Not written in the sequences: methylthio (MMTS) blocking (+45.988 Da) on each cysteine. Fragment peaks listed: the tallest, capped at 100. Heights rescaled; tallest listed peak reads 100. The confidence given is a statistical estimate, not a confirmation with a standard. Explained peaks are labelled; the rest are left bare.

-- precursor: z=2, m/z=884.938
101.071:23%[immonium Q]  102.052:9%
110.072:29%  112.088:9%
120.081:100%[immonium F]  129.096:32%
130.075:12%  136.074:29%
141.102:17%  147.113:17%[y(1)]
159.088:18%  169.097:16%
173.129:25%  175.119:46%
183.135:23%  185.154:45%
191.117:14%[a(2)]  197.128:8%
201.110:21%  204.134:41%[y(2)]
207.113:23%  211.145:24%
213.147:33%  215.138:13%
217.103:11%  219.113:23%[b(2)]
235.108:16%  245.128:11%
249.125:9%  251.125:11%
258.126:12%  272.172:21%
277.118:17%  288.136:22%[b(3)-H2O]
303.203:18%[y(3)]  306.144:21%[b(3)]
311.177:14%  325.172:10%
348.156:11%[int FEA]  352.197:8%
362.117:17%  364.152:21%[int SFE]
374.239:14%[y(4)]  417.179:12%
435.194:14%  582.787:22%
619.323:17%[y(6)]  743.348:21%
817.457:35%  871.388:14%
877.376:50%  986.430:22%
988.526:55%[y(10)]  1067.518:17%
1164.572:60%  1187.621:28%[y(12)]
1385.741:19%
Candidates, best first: {"FASFEAQGALQNMAVGK": "almost certain, 98%"}
Elemental formula: C78H121N21O24S
Monoisotopic mass: 1767.8614 Da
Bond coverage: 9 of 16

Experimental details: Sample: Gallus gallus. Experimental condition: strain: specific-pathogen-free White Leghorn; material: spleen; time: 4 days post-infection. Digest: trypsin. MS/MS acquired on Q Exactive.